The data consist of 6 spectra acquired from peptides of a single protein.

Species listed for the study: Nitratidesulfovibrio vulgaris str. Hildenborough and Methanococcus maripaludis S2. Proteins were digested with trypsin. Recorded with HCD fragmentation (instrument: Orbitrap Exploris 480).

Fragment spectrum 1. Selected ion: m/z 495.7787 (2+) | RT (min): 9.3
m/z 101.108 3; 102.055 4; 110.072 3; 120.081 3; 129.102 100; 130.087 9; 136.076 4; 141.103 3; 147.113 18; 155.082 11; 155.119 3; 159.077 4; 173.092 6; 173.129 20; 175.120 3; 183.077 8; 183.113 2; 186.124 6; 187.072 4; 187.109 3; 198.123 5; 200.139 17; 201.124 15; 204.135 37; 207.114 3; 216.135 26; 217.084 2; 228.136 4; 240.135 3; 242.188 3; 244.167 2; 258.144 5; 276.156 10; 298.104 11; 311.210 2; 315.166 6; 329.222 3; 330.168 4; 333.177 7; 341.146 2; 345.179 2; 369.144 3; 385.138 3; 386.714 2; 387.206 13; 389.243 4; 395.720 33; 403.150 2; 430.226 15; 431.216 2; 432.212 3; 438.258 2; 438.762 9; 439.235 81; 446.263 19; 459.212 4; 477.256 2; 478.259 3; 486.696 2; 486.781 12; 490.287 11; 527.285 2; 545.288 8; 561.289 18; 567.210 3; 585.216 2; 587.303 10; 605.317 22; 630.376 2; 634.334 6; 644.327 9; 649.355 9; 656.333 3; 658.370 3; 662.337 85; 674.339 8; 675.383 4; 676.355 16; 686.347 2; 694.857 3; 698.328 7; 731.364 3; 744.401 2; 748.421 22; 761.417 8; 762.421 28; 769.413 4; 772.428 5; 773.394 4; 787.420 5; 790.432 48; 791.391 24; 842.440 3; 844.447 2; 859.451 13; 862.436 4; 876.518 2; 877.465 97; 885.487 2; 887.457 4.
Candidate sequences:
  ISKTDLEGK (very strong)
Peak labels: 147.113 (y1); 204.135 (y2); 333.177 (y3); 446.263 (y4); 561.289 (y5); 662.337 (y6); 790.432 (y7); 395.720 (y7²⁺); 877.465 (y8); 439.235 (y8²⁺); 201.124 (b2); 329.222 (b3); 545.288 (b5); 658.370 (b6); 787.420 (b7); 844.447 (b8); 129.102 (y1-H2O); 130.087 (y1-NH3); 186.124 (y2-H2O); 187.109 (y2-NH3); 315.166 (y3-H2O); 644.327 (y6-H2O); 772.428 (y7-H2O); 386.714 (y7-H2O²⁺); 387.206 (y7-NH3²⁺); 859.451 (y8-H2O); 430.226 (y8-H2O²⁺); 183.113 (b2-H2O); 311.210 (b3-H2O); 527.285 (b5-H2O); 769.413 (b7-H2O); 173.129 (a2); 159.077 (EG-CO internal); 187.072 (EG internal); 198.123 (SK-H2O internal); 216.135 (SK internal); 217.084 (TD internal); 330.168 (TDL internal); 345.179 (KTD internal); 432.212 (SKTD internal); 459.212 (TDLE internal); 101.108 (imm K); 102.055 (imm E)
Likely co-fragmented peptide: EADADTIEK/2 at m/z 496.23, with 276.156 (y2); 389.243 (y3); 490.287 (y4); 605.317 (y5); 676.355 (y6)

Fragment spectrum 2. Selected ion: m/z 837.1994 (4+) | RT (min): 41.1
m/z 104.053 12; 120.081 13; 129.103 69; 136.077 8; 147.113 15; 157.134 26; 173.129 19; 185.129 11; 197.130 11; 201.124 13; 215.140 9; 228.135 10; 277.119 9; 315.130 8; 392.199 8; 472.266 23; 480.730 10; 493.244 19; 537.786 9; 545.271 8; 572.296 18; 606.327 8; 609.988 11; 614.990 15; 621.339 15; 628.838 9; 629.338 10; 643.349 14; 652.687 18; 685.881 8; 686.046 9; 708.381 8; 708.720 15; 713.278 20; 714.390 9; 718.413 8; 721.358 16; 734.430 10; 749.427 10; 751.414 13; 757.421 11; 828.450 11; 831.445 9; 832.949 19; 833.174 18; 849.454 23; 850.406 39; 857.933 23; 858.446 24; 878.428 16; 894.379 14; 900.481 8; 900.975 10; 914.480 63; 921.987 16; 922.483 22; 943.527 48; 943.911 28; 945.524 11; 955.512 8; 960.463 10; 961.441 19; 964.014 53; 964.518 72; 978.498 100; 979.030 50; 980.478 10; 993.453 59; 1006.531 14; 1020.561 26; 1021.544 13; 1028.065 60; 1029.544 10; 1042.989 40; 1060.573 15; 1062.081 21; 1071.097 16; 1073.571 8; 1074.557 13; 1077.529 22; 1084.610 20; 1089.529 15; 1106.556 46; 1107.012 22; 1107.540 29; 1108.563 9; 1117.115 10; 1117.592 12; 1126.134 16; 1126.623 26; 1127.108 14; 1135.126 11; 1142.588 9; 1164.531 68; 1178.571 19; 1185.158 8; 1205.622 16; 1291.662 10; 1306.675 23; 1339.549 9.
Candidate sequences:
  KDVYSGLDKHLIETDLVLTVQEDITNMKK (very strong)
Peak labels: 147.113 (y1); 621.339 (y5); 734.430 (y6); 849.454 (y7); 978.498 (y8); 1106.556 (y9); 1205.622 (y10); 1306.675 (y11); 878.428 (b8); 1006.531 (b9); 572.296 (b10²⁺); 628.838 (b11²⁺); 857.933 (b15²⁺); 914.480 (b16²⁺); 609.988 (b16³⁺); 964.014 (b17²⁺); 1020.561 (b18²⁺); 714.390 (b19³⁺); 129.103 (y1-H2O); 831.445 (y7-H2O); 1089.529 (y9-NH3); 545.271 (y9-NH3²⁺); 955.512 (b17-NH3²⁺); 1062.081 (b19-H2O²⁺); 832.949 (precursor-NH3⁴⁺); 104.053 (imm M); 136.077 (imm Y); 629.338 (b11²⁺+i); 964.518 (b17²⁺+i)

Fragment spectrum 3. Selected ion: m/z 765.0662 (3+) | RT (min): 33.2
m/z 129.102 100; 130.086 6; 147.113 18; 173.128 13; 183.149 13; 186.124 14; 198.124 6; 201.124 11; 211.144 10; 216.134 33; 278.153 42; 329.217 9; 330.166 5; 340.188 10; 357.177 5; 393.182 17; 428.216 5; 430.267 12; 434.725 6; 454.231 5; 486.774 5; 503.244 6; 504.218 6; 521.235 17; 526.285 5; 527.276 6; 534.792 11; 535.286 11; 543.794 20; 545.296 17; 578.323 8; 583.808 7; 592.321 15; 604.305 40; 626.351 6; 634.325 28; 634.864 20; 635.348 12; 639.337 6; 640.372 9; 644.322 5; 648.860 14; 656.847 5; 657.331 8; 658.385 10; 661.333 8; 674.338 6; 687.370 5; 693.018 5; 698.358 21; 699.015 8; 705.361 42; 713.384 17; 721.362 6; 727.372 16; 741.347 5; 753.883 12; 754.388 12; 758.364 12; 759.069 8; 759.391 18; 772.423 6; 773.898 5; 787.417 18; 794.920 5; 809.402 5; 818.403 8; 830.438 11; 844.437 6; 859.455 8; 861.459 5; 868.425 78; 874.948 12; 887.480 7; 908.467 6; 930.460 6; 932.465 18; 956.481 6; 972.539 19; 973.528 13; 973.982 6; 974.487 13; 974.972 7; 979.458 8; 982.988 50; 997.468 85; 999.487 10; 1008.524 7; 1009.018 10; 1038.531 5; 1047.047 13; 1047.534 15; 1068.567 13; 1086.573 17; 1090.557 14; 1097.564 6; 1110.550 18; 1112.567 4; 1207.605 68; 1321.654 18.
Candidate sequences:
  ISKTDLEGKNPLEYALQDMK (very strong)
Peak labels: 147.113 (y1); 278.153 (y2); 393.182 (y3); 521.235 (y4); 634.325 (y5); 705.361 (y6); 868.425 (y7); 997.468 (y8); 1110.550 (y9); 1207.605 (y10); 604.305 (y10²⁺); 1321.654 (y11); 661.333 (y11²⁺); 753.883 (y13²⁺); 818.403 (y14²⁺); 874.948 (y15²⁺); 932.465 (y16²⁺); 982.988 (y17²⁺); 1047.047 (y18²⁺); 698.358 (y18³⁺); 1090.557 (y19²⁺); 727.372 (y19³⁺); 201.124 (b2); 329.217 (b3); 430.267 (b4); 545.296 (b5); 658.385 (b6); 787.417 (b7); 844.437 (b8); 972.539 (b9); 486.774 (b9²⁺); 1086.573 (b10); 543.794 (b10²⁺); 592.321 (b11²⁺); 648.860 (b12²⁺); 713.384 (b13²⁺); 794.920 (b14²⁺); 830.438 (b15²⁺); 1008.524 (b18²⁺); 129.102 (y1-H2O); 130.086 (y1-NH3); 504.218 (y4-NH3); 979.458 (y8-H2O); 809.402 (y14-H2O²⁺); 973.982 (y17-H2O²⁺); 974.487 (y17-NH3²⁺); 1038.531 (y18-NH3²⁺); 527.276 (b5-H2O); 640.372 (b6-H2O); 1068.567 (b10-H2O); 534.792 (b10-H2O²⁺); 535.286 (b10-NH3²⁺); 583.808 (b11-NH3²⁺); 173.128 (a2); 759.069 (precursor-H2O³⁺); 759.391 (precursor-NH3³⁺); 183.149 (PL-CO internal); 186.124 (GK internal); 198.124 (SK-H2O internal); 211.144 (PL internal); 216.134 (SK internal); 330.166 (TDL internal); 340.188 (PLE internal); 357.177 (LQD internal); 428.216 (ALQD internal); 454.231 (NPLE internal); 687.370 (PLEYAL internal); 754.388 (y13²⁺+i); 1009.018 (b18²⁺+i)

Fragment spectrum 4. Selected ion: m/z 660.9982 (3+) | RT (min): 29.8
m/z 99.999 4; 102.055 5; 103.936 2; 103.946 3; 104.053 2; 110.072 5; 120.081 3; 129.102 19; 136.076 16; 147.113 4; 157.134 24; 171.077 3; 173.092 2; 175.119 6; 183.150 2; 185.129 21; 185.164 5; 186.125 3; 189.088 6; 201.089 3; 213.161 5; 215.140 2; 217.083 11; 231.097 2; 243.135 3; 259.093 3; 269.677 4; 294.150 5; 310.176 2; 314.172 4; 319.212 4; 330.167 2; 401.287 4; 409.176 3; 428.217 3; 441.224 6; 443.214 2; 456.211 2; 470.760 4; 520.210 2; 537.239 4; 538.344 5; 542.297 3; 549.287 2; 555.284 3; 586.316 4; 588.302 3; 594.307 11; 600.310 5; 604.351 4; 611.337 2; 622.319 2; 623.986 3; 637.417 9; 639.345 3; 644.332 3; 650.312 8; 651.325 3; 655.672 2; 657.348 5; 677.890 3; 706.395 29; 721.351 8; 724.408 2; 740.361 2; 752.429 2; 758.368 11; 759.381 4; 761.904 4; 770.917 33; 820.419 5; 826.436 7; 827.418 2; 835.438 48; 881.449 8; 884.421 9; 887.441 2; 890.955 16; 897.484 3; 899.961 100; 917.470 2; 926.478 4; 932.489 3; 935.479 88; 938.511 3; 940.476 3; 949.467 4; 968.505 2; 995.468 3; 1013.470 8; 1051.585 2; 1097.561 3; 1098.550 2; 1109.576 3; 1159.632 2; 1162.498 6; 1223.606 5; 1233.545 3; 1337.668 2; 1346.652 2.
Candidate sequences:
  TDLEGKNPLEYALQDM(+15.99)K (strong)
Peak labels: 147.113 (y1); 294.150 (y2); 409.176 (y3); 537.239 (y4); 650.312 (y5); 721.351 (y6); 884.421 (y7); 1013.470 (y8); 1223.606 (y10); 1337.668 (y11); 940.476 (y16²⁺); 217.083 (b2); 330.167 (b3); 644.332 (b6); 758.368 (b7); 428.217 (b8²⁺); 968.505 (b9); 1097.561 (b10); 549.287 (b10²⁺); 129.102 (y1-H2O); 520.210 (y4-NH3); 820.419 (y7-CH4SO); 949.467 (y8-CH4SO); 995.468 (y8-H2O); 740.361 (b7-H2O); 189.088 (a2); 102.055 (imm E); 104.053 (imm M); 136.076 (imm Y)
Likely co-fragmented peptide: LAEEEGFRLGEDVHLLR/3 at m/z 661.69, with 175.119 (y1); 185.129 (b2); 314.172 (b3); 401.287 (y3); 443.214 (b4); 637.417 (y5); 938.511 (y8)

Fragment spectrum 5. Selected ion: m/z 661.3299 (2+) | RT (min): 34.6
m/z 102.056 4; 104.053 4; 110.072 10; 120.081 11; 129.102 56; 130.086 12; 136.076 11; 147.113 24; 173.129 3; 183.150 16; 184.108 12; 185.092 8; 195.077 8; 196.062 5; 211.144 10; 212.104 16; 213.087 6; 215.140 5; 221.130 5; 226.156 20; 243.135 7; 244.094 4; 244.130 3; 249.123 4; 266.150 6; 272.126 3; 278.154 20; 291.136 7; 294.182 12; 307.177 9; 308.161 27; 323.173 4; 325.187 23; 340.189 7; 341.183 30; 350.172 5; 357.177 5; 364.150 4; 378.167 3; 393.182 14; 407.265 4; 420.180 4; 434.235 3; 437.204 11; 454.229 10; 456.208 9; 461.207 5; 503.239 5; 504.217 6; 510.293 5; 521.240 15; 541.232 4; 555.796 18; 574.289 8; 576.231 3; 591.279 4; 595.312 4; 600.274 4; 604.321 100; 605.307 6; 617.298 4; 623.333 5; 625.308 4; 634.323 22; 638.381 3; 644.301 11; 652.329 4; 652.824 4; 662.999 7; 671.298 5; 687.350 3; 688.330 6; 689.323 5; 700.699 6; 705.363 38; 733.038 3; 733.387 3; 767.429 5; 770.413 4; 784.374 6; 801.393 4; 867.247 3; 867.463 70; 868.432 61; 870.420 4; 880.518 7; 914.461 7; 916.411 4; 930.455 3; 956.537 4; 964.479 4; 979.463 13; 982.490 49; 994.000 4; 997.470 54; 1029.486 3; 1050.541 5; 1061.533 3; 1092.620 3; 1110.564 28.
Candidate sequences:
  NPLEYALQDMK (very strong)
Peak labels: 147.113 (y1); 278.154 (y2); 393.182 (y3); 521.240 (y4); 634.323 (y5); 705.363 (y6); 868.432 (y7); 997.470 (y8); 1110.564 (y9); 212.104 (b2); 325.187 (b3); 454.229 (b4); 617.298 (b5); 688.330 (b6); 129.102 (y1-H2O); 130.086 (y1-NH3); 504.217 (y4-NH3); 687.350 (y6-H2O); 979.463 (y8-H2O); 195.077 (b2-NH3); 307.177 (b3-H2O); 308.161 (b3-NH3); 437.204 (b4-NH3); 600.274 (b5-NH3); 671.298 (b6-NH3); 184.108 (a2); 652.329 (precursor-H2O²⁺); 652.824 (precursor-NH3²⁺); 183.150 (PL-CO internal); 211.144 (PL internal); 215.140 (LE-CO internal); 243.135 (LE internal); 244.094 (QD internal); 340.189 (PLE internal); 357.177 (LQD internal); 364.150 (EYA internal); 574.289 (PLEYA internal); 102.056 (imm E); 104.053 (imm M); 136.076 (imm Y)
Likely co-fragmented peptide: ISSHEMVPTHEIIPREEIPLLLEKYSIK/5 at m/z 661.17, with 510.293 (y4); 767.429 (y6); 784.374 (b7); 880.518 (y7)

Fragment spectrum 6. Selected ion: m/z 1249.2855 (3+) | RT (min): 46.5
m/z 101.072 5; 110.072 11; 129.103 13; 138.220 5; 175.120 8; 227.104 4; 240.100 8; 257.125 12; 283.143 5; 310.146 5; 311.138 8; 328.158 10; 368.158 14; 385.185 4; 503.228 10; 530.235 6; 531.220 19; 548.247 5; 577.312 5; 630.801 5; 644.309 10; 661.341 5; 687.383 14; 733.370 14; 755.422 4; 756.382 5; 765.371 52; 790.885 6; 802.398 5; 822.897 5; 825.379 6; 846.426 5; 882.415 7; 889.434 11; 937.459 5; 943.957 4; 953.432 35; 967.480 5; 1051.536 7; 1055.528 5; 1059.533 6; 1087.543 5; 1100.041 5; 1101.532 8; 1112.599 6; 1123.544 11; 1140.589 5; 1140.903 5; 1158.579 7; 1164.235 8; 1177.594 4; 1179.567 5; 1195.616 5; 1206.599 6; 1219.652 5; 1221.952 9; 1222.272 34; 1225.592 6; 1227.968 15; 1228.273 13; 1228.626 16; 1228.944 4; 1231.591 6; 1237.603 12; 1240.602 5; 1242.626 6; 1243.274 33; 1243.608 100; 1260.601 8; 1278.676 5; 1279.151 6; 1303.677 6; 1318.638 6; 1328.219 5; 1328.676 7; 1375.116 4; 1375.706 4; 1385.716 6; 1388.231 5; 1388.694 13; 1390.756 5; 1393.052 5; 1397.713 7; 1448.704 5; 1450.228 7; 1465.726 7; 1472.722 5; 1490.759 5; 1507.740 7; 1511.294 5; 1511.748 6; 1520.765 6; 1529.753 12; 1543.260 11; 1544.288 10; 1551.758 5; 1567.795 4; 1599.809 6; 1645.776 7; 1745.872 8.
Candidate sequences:
  QQAGYLADEDVLKIESVLEDPATHGIPSWM(+15.99)FNR (very strong)
Peak labels: 175.120 (y1); 953.432 (y7); 1123.544 (y9); 1260.601 (y10); 630.801 (y10²⁺); 1529.753 (y13); 765.371 (y13²⁺); 822.897 (y14²⁺); 943.957 (y16²⁺); 1101.532 (y19²⁺); 1278.676 (y22²⁺); 1385.716 (y24²⁺); 1450.228 (y25²⁺); 1507.740 (y26²⁺); 1543.260 (y27²⁺); 1599.809 (y28²⁺); 1206.599 (y32³⁺); 257.125 (b2); 328.158 (b3); 385.185 (b4); 548.247 (b5); 661.341 (b6); 1051.536 (b19²⁺); 1243.608 (b23²⁺); 889.434 (y7-CH4SO); 1511.748 (y13-H2O); 733.370 (y13-CH4SO²⁺); 756.382 (y13-H2O²⁺); 790.885 (y14-CH4SO²⁺); 1567.795 (y28-CH4SO²⁺); 240.100 (b2-NH3); 310.146 (b3-H2O); 311.138 (b3-NH3); 368.158 (b4-NH3); 530.235 (b5-H2O); 531.220 (b5-NH3); 644.309 (b6-NH3); 1100.041 (b20-H2O²⁺); 1388.231 (b26-H2O²⁺); 1388.694 (b26-NH3²⁺); 101.072 (a1); 1243.274 (precursor-H2O³⁺); 577.312 (PATHGI internal); 110.072 (imm H)

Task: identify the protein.
Small ribosomal subunit protein uS13 (rps13, Q6LXN1, Methanococcus maripaludis).

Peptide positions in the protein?
ISKTDLEGK (12-20), ISKTDLEGKNPLEYALQDMK (12-31), TDLEGKNPLEYALQDMK (15-31), NPLEYALQDMK (21-31), QQAGYLADEDVLKIESVLEDPATHGIPSWMFNR (51-83), KDVYSGLDKHLIETDLVLTVQEDITNMKK (85-113).

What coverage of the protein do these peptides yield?
Together they cover 82 out of 149 residues (55%).